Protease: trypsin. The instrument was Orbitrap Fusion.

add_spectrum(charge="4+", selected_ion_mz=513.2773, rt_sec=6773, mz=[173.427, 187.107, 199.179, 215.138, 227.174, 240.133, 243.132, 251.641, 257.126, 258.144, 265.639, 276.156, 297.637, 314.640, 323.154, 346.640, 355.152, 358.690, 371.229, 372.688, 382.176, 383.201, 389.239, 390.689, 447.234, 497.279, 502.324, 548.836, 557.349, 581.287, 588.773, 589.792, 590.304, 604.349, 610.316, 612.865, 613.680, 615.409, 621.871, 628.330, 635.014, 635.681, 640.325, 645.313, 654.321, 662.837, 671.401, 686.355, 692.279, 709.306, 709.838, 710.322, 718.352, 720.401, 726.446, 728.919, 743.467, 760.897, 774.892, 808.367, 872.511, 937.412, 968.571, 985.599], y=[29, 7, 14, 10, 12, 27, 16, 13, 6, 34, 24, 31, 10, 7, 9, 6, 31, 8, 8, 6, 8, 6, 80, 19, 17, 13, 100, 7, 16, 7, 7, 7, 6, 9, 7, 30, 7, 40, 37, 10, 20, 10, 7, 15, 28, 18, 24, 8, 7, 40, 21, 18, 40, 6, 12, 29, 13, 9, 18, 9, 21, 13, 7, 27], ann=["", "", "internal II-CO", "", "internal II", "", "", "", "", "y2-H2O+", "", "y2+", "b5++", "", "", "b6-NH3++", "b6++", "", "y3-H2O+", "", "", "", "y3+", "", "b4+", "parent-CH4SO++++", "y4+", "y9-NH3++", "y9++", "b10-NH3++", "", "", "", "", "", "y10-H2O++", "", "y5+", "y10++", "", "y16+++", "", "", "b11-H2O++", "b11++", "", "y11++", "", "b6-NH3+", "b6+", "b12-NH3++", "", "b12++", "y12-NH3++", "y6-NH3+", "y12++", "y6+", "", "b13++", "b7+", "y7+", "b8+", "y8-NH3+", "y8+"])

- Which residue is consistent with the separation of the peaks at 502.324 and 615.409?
  Gap 113.085: leucine or isoleucine (L/I), residue mass 113.084.

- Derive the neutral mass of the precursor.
  2049.080 Da, the result of (m/z minus 1.00728) times 4.

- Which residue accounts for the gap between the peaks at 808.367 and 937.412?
  Gap: 129.045 | Match: glutamate (E) | Residue mass: 129.043

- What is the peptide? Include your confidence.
  1. FKGNM[Oxidation]DVEKLEQIILEK, probability 0.99